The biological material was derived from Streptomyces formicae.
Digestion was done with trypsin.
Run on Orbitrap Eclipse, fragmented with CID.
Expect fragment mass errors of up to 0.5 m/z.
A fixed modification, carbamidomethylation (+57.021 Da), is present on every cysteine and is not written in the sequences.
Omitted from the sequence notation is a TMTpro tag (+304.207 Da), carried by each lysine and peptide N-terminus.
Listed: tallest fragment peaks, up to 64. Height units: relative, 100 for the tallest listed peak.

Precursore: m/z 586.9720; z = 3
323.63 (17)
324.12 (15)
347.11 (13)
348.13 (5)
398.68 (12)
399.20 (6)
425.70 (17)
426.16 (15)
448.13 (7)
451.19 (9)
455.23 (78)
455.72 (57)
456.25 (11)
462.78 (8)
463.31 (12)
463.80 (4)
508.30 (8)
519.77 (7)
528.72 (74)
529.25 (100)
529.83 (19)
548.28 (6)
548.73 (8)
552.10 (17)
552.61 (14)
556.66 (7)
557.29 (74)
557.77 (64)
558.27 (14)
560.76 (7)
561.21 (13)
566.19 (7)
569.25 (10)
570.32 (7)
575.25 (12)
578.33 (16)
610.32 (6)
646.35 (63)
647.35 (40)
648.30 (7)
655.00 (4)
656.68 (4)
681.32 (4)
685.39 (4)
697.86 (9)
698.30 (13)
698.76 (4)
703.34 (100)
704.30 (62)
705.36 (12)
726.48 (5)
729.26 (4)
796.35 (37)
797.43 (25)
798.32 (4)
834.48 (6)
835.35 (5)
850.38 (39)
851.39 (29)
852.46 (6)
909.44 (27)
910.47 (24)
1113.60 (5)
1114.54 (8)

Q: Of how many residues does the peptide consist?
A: The peptide has 14 residues.

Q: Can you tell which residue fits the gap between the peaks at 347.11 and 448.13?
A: Delta = 101.02; match: threonine (T) (residue mass 101.05).

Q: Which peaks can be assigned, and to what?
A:
| m/z | ion |
|---|---|
| 347.11 | y3 +GDR |
| 448.13 | y4 +T |
| 646.35 | y6 +PT |
| 323.63 | y6++ |
| 703.34 | y7 +G |
| 850.38 | y8 +F |
| 425.70 | y8++ |
| 575.25 | y11++ +ADL |
| 610.32 | b3 +AAY |
| 681.32 | b4 +A |
| 796.35 | b5 +D |
| 398.68 | b5++ |
| 909.44 | b6 +L |
| 455.23 | b6++ |
| 529.25 | b7++ +F |
| 1113.60 | b8 +G |
| 557.29 | b8++ |
| 519.77 | b7-H2O++ |
| 548.28 | b8-H2O++ |
| 697.86 | b11-H2O++ |
| 726.48 | b12-H2O++ |
| 797.43 | b5 isotope |

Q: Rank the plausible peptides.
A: AAYADLFGPTTGDR [99%]